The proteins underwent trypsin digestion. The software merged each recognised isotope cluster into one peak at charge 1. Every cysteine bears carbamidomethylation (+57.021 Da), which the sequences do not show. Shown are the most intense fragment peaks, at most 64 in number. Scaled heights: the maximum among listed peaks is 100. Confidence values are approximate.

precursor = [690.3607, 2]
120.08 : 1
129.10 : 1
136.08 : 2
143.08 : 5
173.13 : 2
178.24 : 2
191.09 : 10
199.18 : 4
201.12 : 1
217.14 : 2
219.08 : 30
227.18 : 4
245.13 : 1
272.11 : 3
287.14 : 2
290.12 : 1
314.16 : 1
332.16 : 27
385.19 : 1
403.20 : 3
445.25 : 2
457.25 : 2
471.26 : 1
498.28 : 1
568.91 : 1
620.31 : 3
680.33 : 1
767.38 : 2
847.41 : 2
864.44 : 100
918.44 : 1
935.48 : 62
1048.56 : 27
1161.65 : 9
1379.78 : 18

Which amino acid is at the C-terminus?
R (arginine).

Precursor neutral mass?
1378.707 Da, the result of (m/z minus 1.00728) times 2.

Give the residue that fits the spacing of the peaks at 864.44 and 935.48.
That is a gap of 71.04, so it matches alanine (A) (residue mass 71.04).

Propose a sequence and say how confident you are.
SMLIAPFYQGPR
Match confidence: very strong

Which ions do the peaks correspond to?
Imm-F 120.08
Imm-Y 136.08
a2 191.09
int. LI-CO 199.18
int. ML-CO 217.14
b2 219.08
int. LI 227.18
int. ML 245.13
b3-H2O 314.16
b3 332.16
b4 445.25
y4 457.25
b5-H2O 498.28
y6 767.38
y7-NH3 847.41
y7 864.44
y8-NH3 918.44
y8 935.48
y9 1048.56
y10 1161.65